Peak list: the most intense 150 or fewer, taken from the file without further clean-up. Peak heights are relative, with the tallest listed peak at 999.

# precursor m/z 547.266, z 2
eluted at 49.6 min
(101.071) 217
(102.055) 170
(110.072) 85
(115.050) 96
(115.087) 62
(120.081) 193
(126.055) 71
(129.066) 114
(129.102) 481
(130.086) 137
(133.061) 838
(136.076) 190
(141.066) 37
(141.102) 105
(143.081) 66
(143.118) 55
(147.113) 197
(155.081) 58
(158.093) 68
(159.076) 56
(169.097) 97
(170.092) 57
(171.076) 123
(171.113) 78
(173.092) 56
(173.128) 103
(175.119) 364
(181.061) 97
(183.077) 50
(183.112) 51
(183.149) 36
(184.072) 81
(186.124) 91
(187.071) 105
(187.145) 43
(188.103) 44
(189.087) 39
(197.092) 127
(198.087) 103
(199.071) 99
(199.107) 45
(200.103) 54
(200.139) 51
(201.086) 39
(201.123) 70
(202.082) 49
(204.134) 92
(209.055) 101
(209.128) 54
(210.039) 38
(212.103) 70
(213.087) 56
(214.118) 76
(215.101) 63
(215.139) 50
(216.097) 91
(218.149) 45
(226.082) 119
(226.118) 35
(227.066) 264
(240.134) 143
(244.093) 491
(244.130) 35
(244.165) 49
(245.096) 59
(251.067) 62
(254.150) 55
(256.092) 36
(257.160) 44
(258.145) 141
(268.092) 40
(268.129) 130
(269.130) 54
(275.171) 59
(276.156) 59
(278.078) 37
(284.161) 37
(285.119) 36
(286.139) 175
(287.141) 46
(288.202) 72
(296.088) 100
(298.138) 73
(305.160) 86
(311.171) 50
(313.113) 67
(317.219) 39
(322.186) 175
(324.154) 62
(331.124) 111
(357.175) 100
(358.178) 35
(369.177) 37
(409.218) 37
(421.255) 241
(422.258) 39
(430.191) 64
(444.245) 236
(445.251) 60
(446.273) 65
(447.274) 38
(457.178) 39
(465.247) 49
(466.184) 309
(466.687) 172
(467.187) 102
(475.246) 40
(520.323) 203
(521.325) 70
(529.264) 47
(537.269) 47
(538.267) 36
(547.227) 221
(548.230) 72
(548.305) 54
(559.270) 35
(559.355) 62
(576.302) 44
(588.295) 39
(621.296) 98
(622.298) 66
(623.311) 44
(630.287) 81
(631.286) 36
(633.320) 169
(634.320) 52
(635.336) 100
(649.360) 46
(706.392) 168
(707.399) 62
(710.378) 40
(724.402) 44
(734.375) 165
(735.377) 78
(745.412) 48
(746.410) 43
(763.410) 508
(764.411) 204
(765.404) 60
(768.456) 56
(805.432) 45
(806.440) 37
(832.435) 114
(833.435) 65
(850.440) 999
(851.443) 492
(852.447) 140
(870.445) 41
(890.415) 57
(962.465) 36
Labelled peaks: 101.071 imm(Q), 102.055 imm(E), 120.081 imm(F), 158.093 y1-NH3, 175.119 y1, 184.072 internal SGG-H2O, 202.082 internal SGG, 216.097 a2, 226.082 b2-H2O, 227.066 b2-NH3, 244.093 b2, 245.096 b2 M+1, 268.129 internal GEV-H2O, 269.130 internal GEV-H2O M+1, 286.139 internal GEV, 287.141 internal GEV M+1, 305.160 y2-NH3, 313.113 b3-H2O, 322.186 y2, 331.124 b3, 421.255 y3, 422.258 y3 M+1, 520.323 y4, 521.325 y4 M+1, 649.360 y5, 706.392 y6, 707.399 y6 M+1, 763.410 y7, 764.411 y7 M+1, 832.435 y8-H2O, 833.435 y8-H2O M+1, 850.440 y8, 851.443 y8 M+1, 852.447 y8 M+2
Putative IDs:
  DQSGGEVVFR 99%
Mods: none
Theoretical neutral mass: 1092.5200 Da
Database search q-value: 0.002
Observed mass: 1092.517 Da
Order not fixed by the main ion series: D1-Q2

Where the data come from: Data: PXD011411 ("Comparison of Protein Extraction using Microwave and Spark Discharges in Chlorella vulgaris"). The sample comes from Chlorella vulgaris. Pellets bead-homogenised in TRIS/NaCl/TCEP buffer with CHAPS rinse; acetone precipitation, TCEP reduction, iodoacetamide alkylation, trypsin digestion, C18 stage-tip desalting; nano-LC reversed-phase C18 245 min gradient on Q Exactive, DDA Top10 HCD, label-free. Experimental condition: material: whole cells; treatment: spark discharge; extract: pellet; time: directly processed. The digest was prepared with trypsin. Instrument: Q Exactive (fragmentation by HCD).